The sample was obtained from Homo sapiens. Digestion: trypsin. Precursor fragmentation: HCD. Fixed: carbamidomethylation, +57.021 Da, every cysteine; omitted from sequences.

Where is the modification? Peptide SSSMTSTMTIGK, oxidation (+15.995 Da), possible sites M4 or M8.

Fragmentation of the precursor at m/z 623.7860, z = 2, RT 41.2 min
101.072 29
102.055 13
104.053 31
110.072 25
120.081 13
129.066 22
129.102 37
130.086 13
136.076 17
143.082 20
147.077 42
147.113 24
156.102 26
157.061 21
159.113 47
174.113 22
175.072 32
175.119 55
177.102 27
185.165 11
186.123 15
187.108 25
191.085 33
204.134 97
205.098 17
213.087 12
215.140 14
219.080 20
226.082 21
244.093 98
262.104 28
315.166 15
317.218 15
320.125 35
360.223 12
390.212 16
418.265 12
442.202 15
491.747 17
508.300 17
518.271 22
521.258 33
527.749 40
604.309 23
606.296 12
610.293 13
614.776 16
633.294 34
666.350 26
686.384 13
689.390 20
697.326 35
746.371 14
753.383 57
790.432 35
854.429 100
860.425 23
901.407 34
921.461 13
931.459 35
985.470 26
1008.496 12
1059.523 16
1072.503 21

M8 accounts for y6 at 666.350, y7 at 753.383 and y8 at 854.429, which M4 cannot do. Site: M8. Peptide: SSSMTSTM[Oxidation]TIGK.

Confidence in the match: 99%
Ions assigned: imm M 104.053, y1-H2O 129.102, y1-NH3 130.086, a2 147.077, y1 147.113, b2-H2O 157.061, b2 175.072, y2-H2O 186.123, y2-NH3 187.108, internal SM-CO 191.085, y2 204.134, internal TI 215.140, internal SM 219.080, b3-H2O 244.093, b3 262.104, y3 317.218, y4 418.265, y10-H2O²⁺ 527.749, precursor-H2O²⁺ 614.776, y6 666.350, y7 753.383, y8-CH4SO 790.432, y8 854.429, y9 985.470, y10 1072.503